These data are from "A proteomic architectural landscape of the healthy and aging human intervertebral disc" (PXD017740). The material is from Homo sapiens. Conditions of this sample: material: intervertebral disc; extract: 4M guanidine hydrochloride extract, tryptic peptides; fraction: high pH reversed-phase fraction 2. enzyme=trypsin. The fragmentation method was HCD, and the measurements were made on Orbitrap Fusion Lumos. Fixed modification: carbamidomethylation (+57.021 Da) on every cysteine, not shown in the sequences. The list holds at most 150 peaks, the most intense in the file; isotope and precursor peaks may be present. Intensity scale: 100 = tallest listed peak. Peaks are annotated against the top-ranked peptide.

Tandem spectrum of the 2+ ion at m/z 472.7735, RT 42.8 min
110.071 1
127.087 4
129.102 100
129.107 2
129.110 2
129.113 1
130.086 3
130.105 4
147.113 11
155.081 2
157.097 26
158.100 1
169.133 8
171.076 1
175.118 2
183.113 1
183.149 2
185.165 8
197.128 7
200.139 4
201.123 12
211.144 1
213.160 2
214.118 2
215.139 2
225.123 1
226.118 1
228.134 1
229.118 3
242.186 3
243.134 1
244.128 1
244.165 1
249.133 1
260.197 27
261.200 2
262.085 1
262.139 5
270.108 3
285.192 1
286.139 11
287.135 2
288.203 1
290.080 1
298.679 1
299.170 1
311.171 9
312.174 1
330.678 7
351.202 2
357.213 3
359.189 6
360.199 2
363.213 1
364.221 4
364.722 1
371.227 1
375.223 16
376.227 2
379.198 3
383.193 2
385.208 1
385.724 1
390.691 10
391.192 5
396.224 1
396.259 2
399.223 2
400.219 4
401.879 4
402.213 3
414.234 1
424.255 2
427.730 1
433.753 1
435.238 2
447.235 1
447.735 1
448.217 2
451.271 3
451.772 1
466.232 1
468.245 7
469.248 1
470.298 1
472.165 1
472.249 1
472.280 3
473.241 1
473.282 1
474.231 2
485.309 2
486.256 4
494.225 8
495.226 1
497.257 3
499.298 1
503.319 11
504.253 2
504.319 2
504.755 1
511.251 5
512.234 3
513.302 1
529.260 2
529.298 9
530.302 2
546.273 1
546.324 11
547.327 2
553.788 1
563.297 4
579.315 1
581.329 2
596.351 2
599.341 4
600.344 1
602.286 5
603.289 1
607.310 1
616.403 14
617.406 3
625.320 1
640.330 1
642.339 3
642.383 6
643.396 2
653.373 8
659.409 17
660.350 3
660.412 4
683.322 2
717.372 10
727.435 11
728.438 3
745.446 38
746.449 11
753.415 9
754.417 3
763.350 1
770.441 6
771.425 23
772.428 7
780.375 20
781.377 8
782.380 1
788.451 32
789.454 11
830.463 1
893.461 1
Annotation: 147.11 y1+, 260.20 y2+, 375.22 y3+, 546.32 y4+, 659.41 y5+, 788.45 y6+, 157.10 b2+, 286.14 b3+, 399.22 b4+, 130.09 y1-NH3+, 242.19 y2-H2O+, 357.21 y3-H2O+, 529.30 y4-NH3+, 642.38 y5-NH3+, 770.44 y6-H2O+, 771.43 y6-NH3+, 385.72 y6-H2O++, 129.10 a2+, 371.23 a4+, 201.12 int VE-CO, 215.14 int EL-CO, 225.12 int EL-H2O, 229.12 int VE, 243.13 int EL, 285.19 int LK[Carbamyl], 287.14 int K[Carbamyl]D, 396.22 int ELK[Carbamyl]-H2O, 400.22 int LK[Carbamyl]D, 414.23 int ELK[Carbamyl], 513.30 int VELK[Carbamyl], 529.26 int ELK[Carbamyl]D, 158.10 b2+ isotope, 261.20 y2+ isotope, 376.23 y3+ isotope, 530.30 y4-NH3+ isotope, 547.33 y4+ isotope, 660.41 y5+ isotope, 772.43 y6-NH3+ isotope, 789.45 y6+ isotope
First choice: GVELK[Carbamyl]DIK
Match probability: 90%
Lower-ranked matches: nothing close
Modifications: carbamylation on K5; Formula: C41H73N11O14; Intensity explained: 49%; Backbone bonds with an ion: 6 of 7; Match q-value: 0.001; Organism: Homo sapiens